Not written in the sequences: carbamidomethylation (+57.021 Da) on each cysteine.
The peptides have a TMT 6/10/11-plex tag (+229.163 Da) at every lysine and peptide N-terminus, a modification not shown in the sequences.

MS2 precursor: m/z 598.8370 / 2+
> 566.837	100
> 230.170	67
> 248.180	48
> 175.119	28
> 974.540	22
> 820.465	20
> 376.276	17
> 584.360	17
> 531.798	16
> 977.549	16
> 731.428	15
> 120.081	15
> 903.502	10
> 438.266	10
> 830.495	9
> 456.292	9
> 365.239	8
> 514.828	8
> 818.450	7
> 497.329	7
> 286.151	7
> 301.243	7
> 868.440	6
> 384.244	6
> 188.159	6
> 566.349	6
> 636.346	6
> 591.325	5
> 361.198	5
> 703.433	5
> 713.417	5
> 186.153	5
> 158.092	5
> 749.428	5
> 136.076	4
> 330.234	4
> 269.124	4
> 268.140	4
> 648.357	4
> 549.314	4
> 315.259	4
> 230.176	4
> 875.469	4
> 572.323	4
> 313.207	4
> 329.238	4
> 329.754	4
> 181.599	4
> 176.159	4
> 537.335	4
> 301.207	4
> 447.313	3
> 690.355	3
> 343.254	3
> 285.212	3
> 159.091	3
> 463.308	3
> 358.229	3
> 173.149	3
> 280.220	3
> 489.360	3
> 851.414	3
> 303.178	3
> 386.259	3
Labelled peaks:
y1 +R: 175.119
y2 +Q: 303.178
y4 +FV: 549.314
y5 +S: 636.346
y6 +L: 749.428
y7 +A: 820.465
b4: 648.357
y1-NH3: 158.092
y2-NH3: 286.151
b2-CH4SO: 384.244
b3-CH4SO: 497.329
b4-CH4SO: 584.360
b5-CH4SO: 731.428
b6-CH4SO: 830.495
p-CH4SO++: 566.837
F immonium: 120.081
tag ion: 230.170
Shortlist:
  M(+15.99)ALSFVQR: near certain
Elemental formula: C50[13C]4H90N13[15N]O14S
Error: +0.7 ppm
Observed mass: 1195.659 Da

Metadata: Organism(s): Rattus norvegicus. Conditions of this sample: material: whole brain. The sample was digested using trypsin. Fragmentation by HCD; spectra measured on Orbitrap Fusion.